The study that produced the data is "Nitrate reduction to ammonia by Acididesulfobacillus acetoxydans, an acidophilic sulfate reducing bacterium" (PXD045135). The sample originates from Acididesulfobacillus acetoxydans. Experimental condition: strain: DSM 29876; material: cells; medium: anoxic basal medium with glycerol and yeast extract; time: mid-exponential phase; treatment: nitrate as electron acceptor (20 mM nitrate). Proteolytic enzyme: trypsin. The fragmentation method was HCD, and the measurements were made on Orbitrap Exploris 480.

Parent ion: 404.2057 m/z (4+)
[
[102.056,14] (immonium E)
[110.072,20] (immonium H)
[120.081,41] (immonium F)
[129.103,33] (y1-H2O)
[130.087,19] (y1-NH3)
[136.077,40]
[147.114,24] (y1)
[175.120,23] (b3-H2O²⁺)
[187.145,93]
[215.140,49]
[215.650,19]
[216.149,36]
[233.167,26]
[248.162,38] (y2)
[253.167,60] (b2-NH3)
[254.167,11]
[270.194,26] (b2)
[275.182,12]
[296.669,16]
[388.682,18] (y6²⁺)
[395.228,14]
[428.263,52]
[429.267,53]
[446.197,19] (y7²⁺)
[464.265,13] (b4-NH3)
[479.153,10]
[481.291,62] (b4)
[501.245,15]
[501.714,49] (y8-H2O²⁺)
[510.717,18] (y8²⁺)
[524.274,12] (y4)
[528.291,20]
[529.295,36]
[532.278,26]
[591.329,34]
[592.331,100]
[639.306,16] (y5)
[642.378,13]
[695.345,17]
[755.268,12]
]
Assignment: LRPNIEDHDFETK
Assignment confidence: very high, 99%
Precursor error: +5.7 ppm; Intensity explained: 42%; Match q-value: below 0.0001; From protein: Translation initiation factor IF-3 (infC, A0A8S0XAJ7); Location: 75-87; Taxon: Acididesulfobacillus acetoxydans; Observed mass: 1612.794 Da; Stretches of unproven order: L1-R2, P3-N4, F10-E11